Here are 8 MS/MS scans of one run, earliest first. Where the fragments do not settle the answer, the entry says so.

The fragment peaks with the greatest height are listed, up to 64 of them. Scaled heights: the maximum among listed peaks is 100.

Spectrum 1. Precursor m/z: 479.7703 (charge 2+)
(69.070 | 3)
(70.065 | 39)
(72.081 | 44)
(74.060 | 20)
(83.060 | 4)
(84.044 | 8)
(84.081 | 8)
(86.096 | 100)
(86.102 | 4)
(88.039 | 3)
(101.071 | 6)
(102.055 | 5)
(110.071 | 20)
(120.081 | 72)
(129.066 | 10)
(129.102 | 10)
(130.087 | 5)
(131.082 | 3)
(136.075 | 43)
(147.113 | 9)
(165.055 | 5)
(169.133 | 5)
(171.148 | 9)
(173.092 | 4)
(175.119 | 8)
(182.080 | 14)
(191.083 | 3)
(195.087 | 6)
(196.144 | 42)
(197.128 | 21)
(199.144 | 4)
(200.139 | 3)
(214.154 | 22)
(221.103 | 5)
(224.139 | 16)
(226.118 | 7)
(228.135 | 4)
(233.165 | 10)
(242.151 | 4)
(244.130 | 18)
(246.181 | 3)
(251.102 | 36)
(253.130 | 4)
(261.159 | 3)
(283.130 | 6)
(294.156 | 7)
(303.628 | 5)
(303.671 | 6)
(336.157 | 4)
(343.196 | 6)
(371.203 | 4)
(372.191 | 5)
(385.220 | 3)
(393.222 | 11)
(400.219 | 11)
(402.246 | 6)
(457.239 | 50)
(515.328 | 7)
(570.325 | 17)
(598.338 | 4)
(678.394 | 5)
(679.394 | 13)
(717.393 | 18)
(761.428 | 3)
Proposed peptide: QIFLGGVD[Dehydrated]K
Est. probability: 90%
Chemical formula: C45H71N11O12
Backbone bonds with an ion: 7 of 8
Assigned peaks: 147.113 = y1, 244.130 = y2, 343.196 = y3, 400.219 = y4, 457.239 = y5, 570.325 = y6, 717.393 = y7, 242.151 = b2, 129.102 = y1-H2O, 130.087 = y1-NH3, 226.118 = y2-H2O, 224.139 = b2-H2O, 371.203 = b3-H2O, 372.191 = b3-NH3, 598.338 = b6-H2O, 101.071 = a1, 214.154 = a2, 228.135 = LGG internal, 233.165 = IF-CO internal, 261.159 = IF internal, 72.081 = immonium V, 84.044 = immonium Q-NH3, 84.081 = immonium K-NH3, 86.096 = immonium L/I, 120.081 = immonium F

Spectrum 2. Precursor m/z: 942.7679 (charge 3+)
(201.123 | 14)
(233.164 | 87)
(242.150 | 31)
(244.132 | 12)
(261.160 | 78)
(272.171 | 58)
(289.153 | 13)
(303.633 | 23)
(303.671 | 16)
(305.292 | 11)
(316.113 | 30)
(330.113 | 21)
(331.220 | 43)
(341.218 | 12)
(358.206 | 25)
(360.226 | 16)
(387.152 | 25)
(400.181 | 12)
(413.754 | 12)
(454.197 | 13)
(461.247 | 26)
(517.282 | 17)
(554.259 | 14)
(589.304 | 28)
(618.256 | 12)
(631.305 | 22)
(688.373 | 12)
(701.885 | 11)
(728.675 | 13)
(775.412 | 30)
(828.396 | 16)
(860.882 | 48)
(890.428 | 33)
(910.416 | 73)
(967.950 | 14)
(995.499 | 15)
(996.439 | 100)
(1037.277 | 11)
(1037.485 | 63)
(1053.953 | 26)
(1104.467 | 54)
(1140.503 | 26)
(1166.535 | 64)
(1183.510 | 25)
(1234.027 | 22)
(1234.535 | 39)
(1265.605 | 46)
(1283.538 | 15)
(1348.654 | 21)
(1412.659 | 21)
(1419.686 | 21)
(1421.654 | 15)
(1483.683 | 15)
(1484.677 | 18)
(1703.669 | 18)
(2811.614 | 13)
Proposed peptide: FLVTSATN[Deamidated]GDVPC[Carbamidomethyl]SDTTGIQEDADRR
Est. probability: 90%
Chemical formula: C115H184N34O47S
Backbone bonds with an ion: 11 of 25
Assigned peaks: 331.220 = y2, 517.282 = y4, 631.305 = y11++, 860.882 = y15++, 910.416 = y16++, 996.439 = y18++, 1053.953 = y19++, 1104.467 = y20++, 1183.510 = y22++, 1234.027 = y23++, 261.160 = b2, 360.226 = b3, 233.164 = a2, 316.113 = EDA internal, 387.152 = N[Deamidated]GDV internal, 1234.535 = y23++ isotope

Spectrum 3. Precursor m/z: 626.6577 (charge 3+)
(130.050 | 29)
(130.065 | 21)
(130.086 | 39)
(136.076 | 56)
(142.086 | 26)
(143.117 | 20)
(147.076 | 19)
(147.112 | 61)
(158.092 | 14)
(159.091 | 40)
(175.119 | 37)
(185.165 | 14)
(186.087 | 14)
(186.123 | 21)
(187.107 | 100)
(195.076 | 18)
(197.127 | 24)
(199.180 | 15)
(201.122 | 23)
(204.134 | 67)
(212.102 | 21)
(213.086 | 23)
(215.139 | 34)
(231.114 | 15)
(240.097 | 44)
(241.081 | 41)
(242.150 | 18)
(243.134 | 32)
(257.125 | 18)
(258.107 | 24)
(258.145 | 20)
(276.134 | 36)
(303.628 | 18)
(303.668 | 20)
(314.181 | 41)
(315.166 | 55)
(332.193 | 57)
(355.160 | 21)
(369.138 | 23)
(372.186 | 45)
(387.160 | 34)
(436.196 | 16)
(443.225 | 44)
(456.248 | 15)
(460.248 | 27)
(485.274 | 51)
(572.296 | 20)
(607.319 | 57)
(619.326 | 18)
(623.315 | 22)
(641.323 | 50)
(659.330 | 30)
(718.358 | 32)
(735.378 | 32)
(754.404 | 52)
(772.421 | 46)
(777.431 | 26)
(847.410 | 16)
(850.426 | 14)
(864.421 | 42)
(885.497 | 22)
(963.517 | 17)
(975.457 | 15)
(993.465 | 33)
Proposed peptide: NAK[Carboxymethyl]ISSLLEEQFQQGK
Est. probability: 75%
Assigned peaks: 147.112 = y1, 204.134 = y2, 332.193 = y3, 460.248 = y4, 607.319 = y5, 735.378 = y6, 864.421 = y7, 993.465 = y8, 186.087 = b2, 372.186 = b3, 485.274 = b4, 572.296 = b5, 659.330 = b6, 772.421 = b7, 885.497 = b8, 130.086 = y1-NH3, 186.123 = y2-H2O, 187.107 = y2-NH3, 314.181 = y3-H2O, 315.166 = y3-NH3, 443.225 = y4-NH3, 718.358 = y6-NH3, 847.410 = y7-NH3, 975.457 = y8-H2O, 355.160 = b3-NH3, 641.323 = b6-H2O, 754.404 = b7-H2O, 158.092 = a2, 201.122 = IS internal, 215.139 = LE-CO internal, 240.097 = EQ-H2O internal, 243.134 = LE internal, 257.125 = QQ internal, 258.107 = EQ internal, 258.145 = AK[Carboxymethyl] internal, 276.134 = QF internal

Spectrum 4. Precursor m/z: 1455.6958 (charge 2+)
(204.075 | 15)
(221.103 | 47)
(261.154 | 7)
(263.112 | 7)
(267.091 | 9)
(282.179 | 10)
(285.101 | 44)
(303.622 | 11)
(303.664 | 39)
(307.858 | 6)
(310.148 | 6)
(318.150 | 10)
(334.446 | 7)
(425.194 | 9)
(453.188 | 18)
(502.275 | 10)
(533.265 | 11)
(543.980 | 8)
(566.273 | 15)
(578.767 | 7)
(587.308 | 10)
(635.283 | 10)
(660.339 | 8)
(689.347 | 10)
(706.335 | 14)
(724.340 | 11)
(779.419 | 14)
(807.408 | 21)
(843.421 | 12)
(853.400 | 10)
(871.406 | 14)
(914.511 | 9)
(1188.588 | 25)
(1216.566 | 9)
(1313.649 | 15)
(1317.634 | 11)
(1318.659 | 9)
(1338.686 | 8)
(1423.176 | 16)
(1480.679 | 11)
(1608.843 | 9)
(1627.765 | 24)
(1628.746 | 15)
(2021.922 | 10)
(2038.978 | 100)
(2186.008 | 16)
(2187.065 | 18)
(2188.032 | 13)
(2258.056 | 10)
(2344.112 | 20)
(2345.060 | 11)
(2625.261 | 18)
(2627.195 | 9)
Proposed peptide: M[Oxidation]HPALSAFPSNIFYEGSLQNGVTAADR with an M+1 precursor
Est. probability: 90%
Chemical formula: C128H193N35O41S
Backbone bonds with an ion: 11 of 26
Assigned peaks: 533.265 = y5, 689.347 = y7, 1188.588 = y12, 1317.634 = y13, 1480.679 = y14, 1627.765 = y15, 2038.978 = y19, 2186.008 = y20, 2344.112 = y22, 2625.261 = y25, 285.101 = b2, 453.188 = b4, 566.273 = b5, 724.340 = b7, 871.406 = b8, 2021.922 = y19-NH3, 221.103 = b2-CH4SO, 267.091 = b2-H2O, 502.275 = b5-CH4SO, 660.339 = b7-CH4SO, 706.335 = b7-H2O, 807.408 = b8-CH4SO, 853.400 = b8-H2O, 425.194 = a4, 282.179 = PAL internal

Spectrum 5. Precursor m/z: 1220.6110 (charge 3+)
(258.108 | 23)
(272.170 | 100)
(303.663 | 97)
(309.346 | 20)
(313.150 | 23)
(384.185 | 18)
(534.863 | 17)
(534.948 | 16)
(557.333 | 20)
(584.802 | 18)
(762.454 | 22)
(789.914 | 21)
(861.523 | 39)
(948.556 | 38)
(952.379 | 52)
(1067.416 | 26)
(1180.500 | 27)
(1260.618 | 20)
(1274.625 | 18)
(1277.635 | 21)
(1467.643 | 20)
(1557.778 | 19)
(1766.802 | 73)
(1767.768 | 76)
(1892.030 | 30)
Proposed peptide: NRPPIAIVSPQ[Deamidated]FQEISLPTTSTVIDGSQSTDDDK with an M+2 precursor
Est. probability: 45%
Competing matches: NRPPIAIVSPQFQ[Deamidated]EISLPTTSTVIDGSQSTDDDK with an M+2 precursor 40%
Assigned peaks, taking the likeliest candidate: 952.379 = y9, 1067.416 = y10, 1180.500 = y11, 1467.643 = y14, 1766.802 = y17, 762.454 = b7, 861.523 = b8, 948.556 = b9, 789.914 = b14++, 1892.030 = b17, 258.108 = QE internal

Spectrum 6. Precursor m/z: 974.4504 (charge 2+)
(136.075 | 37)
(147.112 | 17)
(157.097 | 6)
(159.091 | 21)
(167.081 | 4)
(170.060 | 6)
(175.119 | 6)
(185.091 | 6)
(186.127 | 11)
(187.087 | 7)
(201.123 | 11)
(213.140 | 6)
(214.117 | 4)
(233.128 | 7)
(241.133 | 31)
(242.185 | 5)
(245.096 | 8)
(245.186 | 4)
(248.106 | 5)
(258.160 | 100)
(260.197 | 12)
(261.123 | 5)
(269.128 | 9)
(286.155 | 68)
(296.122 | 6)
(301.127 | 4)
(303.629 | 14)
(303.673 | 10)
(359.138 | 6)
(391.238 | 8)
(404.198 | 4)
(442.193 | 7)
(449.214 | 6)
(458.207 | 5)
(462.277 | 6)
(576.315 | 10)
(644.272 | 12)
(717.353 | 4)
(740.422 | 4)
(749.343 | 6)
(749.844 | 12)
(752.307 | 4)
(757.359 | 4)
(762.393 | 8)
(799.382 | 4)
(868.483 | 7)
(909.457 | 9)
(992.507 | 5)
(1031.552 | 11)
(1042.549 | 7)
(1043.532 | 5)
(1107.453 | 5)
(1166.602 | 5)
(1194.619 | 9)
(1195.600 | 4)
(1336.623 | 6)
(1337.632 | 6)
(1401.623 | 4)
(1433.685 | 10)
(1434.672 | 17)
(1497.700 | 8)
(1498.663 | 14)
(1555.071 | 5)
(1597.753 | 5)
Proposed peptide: WVYPSEQ[Deamidated]M[Oxidation]FWNAMLK with an M+1 precursor
Est. probability: 80%
Competing matches: WVYPSEQM[Oxidation]FWNAMLK with an M+2 precursor 10%
A deamidated peptide is hard to tell from a heavier isotope of the unmodified one.
Assigned peaks, taking the likeliest candidate: 147.112 = y1, 260.197 = y2, 391.238 = y3, 462.277 = y4, 576.315 = y5, 762.393 = y6, 909.457 = y7, 1401.623 = y11, 1498.663 = y12, 749.844 = y12++, 286.155 = b2, 449.214 = b3, 242.185 = y2-H2O, 1434.672 = y12-CH4SO, 258.160 = a2, 157.097 = PS-CO internal, 167.081 = PS-H2O internal, 185.091 = PS internal, 233.128 = YP-CO internal, 261.123 = YP internal, 301.127 = WN internal, 136.075 = immonium Y, 159.091 = immonium W

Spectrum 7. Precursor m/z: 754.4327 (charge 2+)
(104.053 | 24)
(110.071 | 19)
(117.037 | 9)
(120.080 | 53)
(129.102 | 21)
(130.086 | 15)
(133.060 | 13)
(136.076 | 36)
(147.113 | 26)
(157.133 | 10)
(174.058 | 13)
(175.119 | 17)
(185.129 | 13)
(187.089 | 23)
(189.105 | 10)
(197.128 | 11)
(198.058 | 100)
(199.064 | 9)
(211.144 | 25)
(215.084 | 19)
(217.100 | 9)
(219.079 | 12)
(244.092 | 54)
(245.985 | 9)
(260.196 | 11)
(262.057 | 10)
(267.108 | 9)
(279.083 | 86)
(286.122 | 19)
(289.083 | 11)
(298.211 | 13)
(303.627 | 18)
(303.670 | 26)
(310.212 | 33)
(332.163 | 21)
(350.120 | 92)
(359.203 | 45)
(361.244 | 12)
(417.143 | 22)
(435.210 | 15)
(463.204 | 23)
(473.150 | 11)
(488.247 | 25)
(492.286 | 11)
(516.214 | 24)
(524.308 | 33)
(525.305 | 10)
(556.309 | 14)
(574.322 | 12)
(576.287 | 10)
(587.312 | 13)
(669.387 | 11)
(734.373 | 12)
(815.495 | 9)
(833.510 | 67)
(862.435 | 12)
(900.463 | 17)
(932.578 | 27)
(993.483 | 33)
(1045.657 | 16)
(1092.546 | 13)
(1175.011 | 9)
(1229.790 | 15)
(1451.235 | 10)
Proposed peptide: MM[Oxidation]ALLVPLVYTIK
Est. probability: 75%
Competing matches: M[Oxidation]MALLVPLVYTIK 20%
Localization is not certain.
Assigned peaks, taking the likeliest candidate: 147.113 = y1, 260.196 = y2, 361.244 = y3, 524.308 = y4, 833.510 = y7, 932.578 = y8, 1045.657 = y9, 1229.790 = y11, 279.083 = b2, 350.120 = b3, 463.204 = b4, 576.287 = b5, 129.102 = y1-H2O, 130.086 = y1-NH3, 815.495 = y7-H2O, 215.084 = b2-CH4SO, 286.122 = b3-CH4SO, 435.210 = a4, 298.211 = ALL internal, 310.212 = LVP internal, 332.163 = M[Oxidation]AL internal, 574.322 = PLVYT internal, 104.053 = immonium M, 136.076 = immonium Y

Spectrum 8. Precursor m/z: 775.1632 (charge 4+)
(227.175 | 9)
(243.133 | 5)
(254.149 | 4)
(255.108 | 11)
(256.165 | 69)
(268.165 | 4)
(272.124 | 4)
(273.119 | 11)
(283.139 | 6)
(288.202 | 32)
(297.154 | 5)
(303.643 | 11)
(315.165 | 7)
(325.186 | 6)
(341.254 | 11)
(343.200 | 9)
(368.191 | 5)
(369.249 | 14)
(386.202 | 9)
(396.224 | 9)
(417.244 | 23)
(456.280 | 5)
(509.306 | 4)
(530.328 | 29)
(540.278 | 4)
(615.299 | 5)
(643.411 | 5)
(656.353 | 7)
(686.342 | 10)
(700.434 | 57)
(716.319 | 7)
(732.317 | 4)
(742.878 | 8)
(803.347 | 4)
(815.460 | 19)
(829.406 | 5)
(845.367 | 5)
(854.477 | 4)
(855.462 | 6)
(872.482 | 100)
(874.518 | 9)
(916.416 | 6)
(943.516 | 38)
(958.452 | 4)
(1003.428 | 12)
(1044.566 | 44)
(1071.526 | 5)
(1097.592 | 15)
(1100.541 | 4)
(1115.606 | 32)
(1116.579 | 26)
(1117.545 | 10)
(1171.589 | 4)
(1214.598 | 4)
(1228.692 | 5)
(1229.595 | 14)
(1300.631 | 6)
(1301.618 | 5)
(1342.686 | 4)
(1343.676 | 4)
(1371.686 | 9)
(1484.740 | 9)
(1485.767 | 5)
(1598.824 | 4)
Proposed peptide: AAIISAEGDSK[Carbamidomethyl]AAELIANSLATAGDGLIELR
Est. probability: 70%
Assigned peaks: 288.202 = y2, 417.244 = y3, 530.328 = y4, 643.411 = y5, 700.434 = y6, 815.460 = y7, 872.482 = y8, 943.516 = y9, 1044.566 = y10, 1115.606 = y11, 1228.692 = y12, 256.165 = b3, 369.249 = b4, 456.280 = b5, 656.353 = b7, 1171.589 = b12, 1371.686 = b14, 686.342 = b14++, 1484.740 = b15, 742.878 = b15++, 854.477 = y8-H2O, 855.462 = y8-NH3, 1097.592 = y11-H2O, 509.306 = b6-H2O, 341.254 = a4, 1343.676 = a14, 227.175 = II internal, 243.133 = EL internal, 255.108 = ANS-H2O internal, 272.124 = AAE internal, 273.119 = ANS internal, 297.154 = NSL-H2O internal, 315.165 = NSL internal, 386.202 = IANS internal

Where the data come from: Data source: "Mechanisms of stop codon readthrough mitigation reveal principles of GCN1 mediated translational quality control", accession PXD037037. The study's record names Caenorhabditis elegans and Homo sapiens. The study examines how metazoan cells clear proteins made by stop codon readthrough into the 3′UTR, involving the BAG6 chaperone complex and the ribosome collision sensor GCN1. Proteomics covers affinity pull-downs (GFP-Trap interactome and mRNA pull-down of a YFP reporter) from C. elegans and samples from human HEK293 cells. enzyme=trypsin. Measured on Q Exactive HF (HCD).